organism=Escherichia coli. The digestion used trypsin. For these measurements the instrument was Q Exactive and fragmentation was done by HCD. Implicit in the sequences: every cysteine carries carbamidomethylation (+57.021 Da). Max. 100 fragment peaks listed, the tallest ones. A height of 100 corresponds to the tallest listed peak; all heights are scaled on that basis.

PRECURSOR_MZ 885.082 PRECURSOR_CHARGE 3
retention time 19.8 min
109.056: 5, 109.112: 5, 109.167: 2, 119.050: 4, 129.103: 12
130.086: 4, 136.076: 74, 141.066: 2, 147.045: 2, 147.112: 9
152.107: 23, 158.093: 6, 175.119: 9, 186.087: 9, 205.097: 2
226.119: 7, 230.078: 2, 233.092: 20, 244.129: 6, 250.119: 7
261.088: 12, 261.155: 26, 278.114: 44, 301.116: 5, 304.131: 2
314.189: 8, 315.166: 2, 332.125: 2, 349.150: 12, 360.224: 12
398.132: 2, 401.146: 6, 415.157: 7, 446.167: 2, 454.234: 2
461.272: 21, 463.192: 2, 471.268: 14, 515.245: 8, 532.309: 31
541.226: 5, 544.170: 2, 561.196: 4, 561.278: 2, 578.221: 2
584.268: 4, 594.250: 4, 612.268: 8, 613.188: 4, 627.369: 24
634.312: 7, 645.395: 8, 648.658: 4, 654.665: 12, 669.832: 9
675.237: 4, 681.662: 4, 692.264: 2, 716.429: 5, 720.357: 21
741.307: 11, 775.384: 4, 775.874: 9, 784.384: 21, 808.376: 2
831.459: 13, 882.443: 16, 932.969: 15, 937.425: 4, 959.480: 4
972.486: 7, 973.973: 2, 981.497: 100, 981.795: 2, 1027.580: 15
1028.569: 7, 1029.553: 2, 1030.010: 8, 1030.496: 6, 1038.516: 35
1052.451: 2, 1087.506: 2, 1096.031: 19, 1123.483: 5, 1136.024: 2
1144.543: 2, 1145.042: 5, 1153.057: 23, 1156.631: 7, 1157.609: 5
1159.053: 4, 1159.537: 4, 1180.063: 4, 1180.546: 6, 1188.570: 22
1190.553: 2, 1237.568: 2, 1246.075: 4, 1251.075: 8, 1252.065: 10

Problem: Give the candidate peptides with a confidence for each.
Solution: YNANDNPTK(cr)QTAFSQYDRPQAR [0.99]

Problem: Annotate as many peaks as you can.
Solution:
136.08: Imm-Y
158.09: y(1)-NH3
175.12: y(1)
186.09: internal NA
226.12: internal PQ
230.08: internal ND
250.12: a(2)
261.09: b(2)-NH3
278.11: b(2)
301.12: internal AND
314.19: y(5)++
332.13: b(3)-NH3
349.15: b(3)
415.16: internal NAND
446.17: b(4)-NH3
463.19: b(4)
471.27: y(4)
561.20: b(5)-NH3
578.22: b(5)
627.37: y(5)
634.31: y(10)++
669.83: y(11)++
675.24: b(6)-NH3
692.26: b(6)
720.36: y(12)++
775.38: y(13)-H2O++
775.87: y(13)-NH3++
784.38: y(13)++
882.44: y(14)++
932.97: y(15)++
972.49: y(16)-H2O++
981.50: y(16)++
1030.01: y(17)-NH3++
1038.52: y(17)++
1096.03: y(18)++
1144.54: y(19)-NH3++
1153.06: y(19)++
1180.06: y(20)-NH3++
1188.57: y(20)++

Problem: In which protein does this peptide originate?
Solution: Bifunctional aldehyde-alcohol dehydrogenase AdhE (adhE, P0A9Q8), residues 751 to 772.

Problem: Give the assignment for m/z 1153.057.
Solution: m/z: 1153.057 | Ion: y(19)++ | Description: the last 19 residues (NDNPTKQTAFSQYDRPQAR), charge 2+

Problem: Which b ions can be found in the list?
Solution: b2, b3, b4, b5 and b6.

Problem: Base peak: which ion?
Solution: The peak at m/z 981.497 is the ion y(16)++, which here means the last 16 residues (PTKQTAFSQYDRPQAR), charge 2+.